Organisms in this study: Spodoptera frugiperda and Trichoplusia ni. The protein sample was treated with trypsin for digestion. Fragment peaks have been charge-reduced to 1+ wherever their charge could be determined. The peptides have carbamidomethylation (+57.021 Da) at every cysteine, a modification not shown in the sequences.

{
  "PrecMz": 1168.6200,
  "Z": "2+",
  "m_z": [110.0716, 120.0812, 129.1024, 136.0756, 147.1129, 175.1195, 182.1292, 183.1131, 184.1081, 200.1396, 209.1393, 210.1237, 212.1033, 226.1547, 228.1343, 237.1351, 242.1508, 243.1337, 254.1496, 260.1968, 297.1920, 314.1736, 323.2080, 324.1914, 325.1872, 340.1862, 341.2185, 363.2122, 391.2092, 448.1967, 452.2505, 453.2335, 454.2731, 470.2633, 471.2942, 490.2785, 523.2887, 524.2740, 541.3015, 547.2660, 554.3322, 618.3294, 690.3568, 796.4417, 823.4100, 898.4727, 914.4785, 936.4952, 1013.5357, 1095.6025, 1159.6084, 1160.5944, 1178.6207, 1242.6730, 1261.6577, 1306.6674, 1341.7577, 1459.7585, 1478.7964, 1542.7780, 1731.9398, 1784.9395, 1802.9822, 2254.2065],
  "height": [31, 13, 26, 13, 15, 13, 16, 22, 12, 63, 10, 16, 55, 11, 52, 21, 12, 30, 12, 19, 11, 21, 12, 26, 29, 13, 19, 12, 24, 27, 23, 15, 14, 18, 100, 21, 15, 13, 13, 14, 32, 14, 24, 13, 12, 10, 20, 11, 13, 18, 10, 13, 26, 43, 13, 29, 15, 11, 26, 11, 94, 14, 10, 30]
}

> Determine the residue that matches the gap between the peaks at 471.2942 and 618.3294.
They sit 147.0352 apart, and that matches methionine (M) with oxidation (residue mass 147.0354).

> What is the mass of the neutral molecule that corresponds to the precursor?
From (m/z − 1.00728) × 2 we get 2335.225 Da.

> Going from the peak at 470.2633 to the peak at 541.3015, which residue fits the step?
The distance between the peaks is 71.0382, which fits the residue mass of alanine (A), 71.0371.

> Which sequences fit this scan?
QVLEAPGVHVFGELLEM[Oxidation]PNIK [99%]

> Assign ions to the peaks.
110.0716 immonium H; 120.0812 immonium F; 129.1024 y1-H2O+; 147.1129 y1+; 184.1081 internal PN-CO; 200.1396 a2+; 209.1393 internal VH-CO; 210.1237 b2-H2O+; 212.1033 internal PN; 228.1343 b2+; 237.1351 internal VH; 243.1337 internal LE; 254.1496 internal PGV; 260.1968 y2+; 314.1736 internal LEA; 323.2080 b3-H2O+; 324.1914 b3-NH3+; 325.1872 internal PNI; 341.2185 b3+; 391.2092 internal PGVH; 452.2505 b4-H2O+; 453.2335 b4-NH3+; 454.2731 y4-NH3+; 470.2633 b4+; 471.2942 y4+; 490.2785 internal PGVHV; 523.2887 b5-H2O+; 524.2740 b5-NH3+; 541.3015 b5+; 554.3322 y5-CH4SO+; 618.3294 y5+; 898.4727 y16++; 914.4785 b9-NH3+; 1013.5357 b10-NH3+; 1095.6025 y20-H2O++; 1159.6084 y10+; 1160.5944 b11-NH3+; 1242.6730 y11-CH4SO+; 1306.6674 y11+; 1459.7585 b14-NH3+; 1478.7964 y13-CH4SO+; 1542.7780 y13+; 1731.9398 y16-CH4SO+; 1802.9822 y17-CH4SO+

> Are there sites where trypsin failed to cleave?
None present.

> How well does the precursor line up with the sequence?
The m/z calculates to 1168.6196, so the error is +0.4 ppm.

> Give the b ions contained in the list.
b2, b3, b4 and b5.

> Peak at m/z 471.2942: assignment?
What appears at m/z 471.2942 is y4+, namely the last 4 residues (PNIK), charge 1+.